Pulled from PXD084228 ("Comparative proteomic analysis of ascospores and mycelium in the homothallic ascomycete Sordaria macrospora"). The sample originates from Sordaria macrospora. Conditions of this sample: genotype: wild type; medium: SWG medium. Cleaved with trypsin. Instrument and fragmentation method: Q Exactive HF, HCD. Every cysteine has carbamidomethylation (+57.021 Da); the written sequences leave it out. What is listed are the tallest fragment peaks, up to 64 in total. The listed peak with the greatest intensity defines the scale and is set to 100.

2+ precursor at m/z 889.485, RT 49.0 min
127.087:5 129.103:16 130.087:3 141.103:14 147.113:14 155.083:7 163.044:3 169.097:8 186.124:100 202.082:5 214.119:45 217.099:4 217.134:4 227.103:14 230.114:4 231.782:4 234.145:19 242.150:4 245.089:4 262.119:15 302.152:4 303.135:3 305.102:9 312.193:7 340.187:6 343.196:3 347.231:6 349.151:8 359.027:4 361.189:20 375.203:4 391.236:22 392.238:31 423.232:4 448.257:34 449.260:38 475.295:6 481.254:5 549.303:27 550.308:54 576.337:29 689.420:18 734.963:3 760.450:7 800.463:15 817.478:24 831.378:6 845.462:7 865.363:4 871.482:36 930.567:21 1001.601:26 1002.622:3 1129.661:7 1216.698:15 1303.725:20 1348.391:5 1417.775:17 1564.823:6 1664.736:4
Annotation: y1 +K at 147.113, y2 +S at 234.145, y3 +I at 347.231, y4 +Q at 475.295, y5 +T at 576.337, y6 +L at 689.420, y7 +Q at 817.478, y8 +I at 930.567, y9 +A at 1001.601, y10 +Q at 1129.661, y11 +S at 1216.698, y12 +S at 1303.725, y13 +N at 1417.775, y14 +F at 1564.823, b2 +NV at 214.119, b3 +F at 361.189, y1-H2O at 129.103, y1-NH3 at 130.087, y7-NH3 at 800.463, a2 at 186.124, internal-NS at 202.082, internal-TQ at 230.114, internal-IQ at 242.150, internal-FN at 262.119, internal-FNS at 349.151
Suggested sequence: NVFNSSQAIQLTQISK (confidence 0.90)
Calculated monoisotopic mass: 1776.9370 Da; Matched intensity: 54%; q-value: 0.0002; Protein match: Coatomer subunit delta (SMACR_01924, A0A8S8ZHH7); Location: 339-354; Species: Sordaria macrospora; Residues whose order the peaks leave open: N1-V2